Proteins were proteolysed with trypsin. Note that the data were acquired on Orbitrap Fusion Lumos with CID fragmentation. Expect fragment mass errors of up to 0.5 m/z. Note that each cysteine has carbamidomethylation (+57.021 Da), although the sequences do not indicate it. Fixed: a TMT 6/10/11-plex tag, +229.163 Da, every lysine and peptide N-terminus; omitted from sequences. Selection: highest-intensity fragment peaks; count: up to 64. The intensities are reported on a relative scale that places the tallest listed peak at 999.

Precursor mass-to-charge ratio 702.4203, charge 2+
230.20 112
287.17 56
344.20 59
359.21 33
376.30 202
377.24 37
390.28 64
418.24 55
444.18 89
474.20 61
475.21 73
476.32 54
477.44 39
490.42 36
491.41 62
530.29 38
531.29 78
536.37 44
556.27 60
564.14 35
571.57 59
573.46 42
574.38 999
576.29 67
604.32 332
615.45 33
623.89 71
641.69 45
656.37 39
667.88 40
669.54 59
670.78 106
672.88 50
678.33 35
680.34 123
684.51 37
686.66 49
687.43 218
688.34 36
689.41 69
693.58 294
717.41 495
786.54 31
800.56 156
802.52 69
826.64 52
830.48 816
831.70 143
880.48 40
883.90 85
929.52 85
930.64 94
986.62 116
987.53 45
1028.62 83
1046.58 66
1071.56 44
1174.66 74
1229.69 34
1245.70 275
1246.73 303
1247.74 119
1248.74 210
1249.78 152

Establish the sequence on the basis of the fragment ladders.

Neutral precursor mass: 1402.826 Da, from m/z 702.4203 at charge 2+.

With water plus a proton (19.018) as the starting point, the y ladder from the C-terminus reads:
y1 376.30: +357.28 = K(+229.16)
y3 574.38: +198.08 = a gap that may be P + T, or V + V (this step gives no order)
y4 687.43: +113.05 = L/I
y5 800.56: +113.13 = L/I
y6 929.52: +128.96 = E
y7 986.62: +57.10 = G
How far from the last y ion to MH+? 417.21 = a gap that may be G + M, or S + T, after taking off the terminal +229.16 (this step gives no order)

b series from the N-terminal end, starting value H+ (1.007):
b1 287.17: +286.16 = G with the terminal +229.16
b2 418.24: +131.07 = M
b3 475.21: +56.97 = G
b4 604.32: +129.11 = E
b5 717.41: +113.09 = L/I
b6 830.48: +113.07 = L/I
b8 1028.62: +198.14 = a gap that may be P + T, or V + V (this step gives no order)
End of the b ladder to MH+ - H2O: 357.20 = K(+229.16)

From these steps alone: GMGELL{198.14}K. I and L are not distinguished.

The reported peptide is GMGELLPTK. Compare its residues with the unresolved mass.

- PT: calculated 198.100, observed 198.14
Whole peptide: calculated 1402.826 Da, measured 1402.826.

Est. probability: 99%
Assigned peaks:
376.30  y(1)
574.38  y(3)
687.43  y(4)
800.56  y(5)
929.52  y(6)
986.62  y(7)
287.17  b(1)
418.24  b(2)
475.21  b(3)
604.32  b(4)
717.41  b(5)
830.48  b(6)
1028.62  b(8)
669.54  y(4)-H2O
390.28  a(2)
576.29  a(4)
689.41  a(5)
802.52  a(6)
693.58  parent-H2O(2+)
377.24  y(1) 13C
688.34  y(4) 13C
987.53  y(7) 13C